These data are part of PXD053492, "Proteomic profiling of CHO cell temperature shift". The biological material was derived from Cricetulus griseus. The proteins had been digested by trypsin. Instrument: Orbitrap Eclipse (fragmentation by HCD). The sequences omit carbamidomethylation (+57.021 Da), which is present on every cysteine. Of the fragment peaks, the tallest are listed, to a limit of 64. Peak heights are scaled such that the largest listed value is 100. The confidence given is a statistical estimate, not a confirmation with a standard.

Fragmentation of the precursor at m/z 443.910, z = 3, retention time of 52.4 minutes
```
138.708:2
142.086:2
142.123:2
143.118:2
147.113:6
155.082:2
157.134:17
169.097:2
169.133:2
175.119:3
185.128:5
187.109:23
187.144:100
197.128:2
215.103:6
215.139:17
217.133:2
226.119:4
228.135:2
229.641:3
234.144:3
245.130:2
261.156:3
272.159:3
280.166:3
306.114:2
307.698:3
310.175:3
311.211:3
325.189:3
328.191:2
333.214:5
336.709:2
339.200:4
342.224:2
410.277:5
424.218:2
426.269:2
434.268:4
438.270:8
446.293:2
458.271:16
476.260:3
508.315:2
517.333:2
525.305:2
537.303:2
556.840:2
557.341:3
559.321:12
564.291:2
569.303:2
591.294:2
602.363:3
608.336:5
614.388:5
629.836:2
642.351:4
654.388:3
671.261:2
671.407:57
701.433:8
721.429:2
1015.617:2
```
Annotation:
ion	m/z
y_1	147.113
y_2	310.175
y_3	424.218
y_4	537.303
y_5	608.336
y_6	721.429
y_11²⁺	629.836
b_2	185.128
b_4²⁺	226.119
y_10-H2O²⁺	564.291
b_6-H2O	591.294
a_2	157.134
Peptide: ALEHSALAINYK
Match confidence: strong, 90%
Next best: none in contention
Chemical formula: C60H96N16O18; Calculated mass: 1328.7089 Da; Intensity explained: 12%; Bond coverage: 9 of 11; Order not fixed by the main ion series: E3-H4, S5-A6
Another precursor seems to contribute: TIGPALVSK [z=2] - b_2 215.139, y_2 234.144, b_3 272.159, y_3 333.214, y_5 517.333, y_6 614.388, y_7 671.407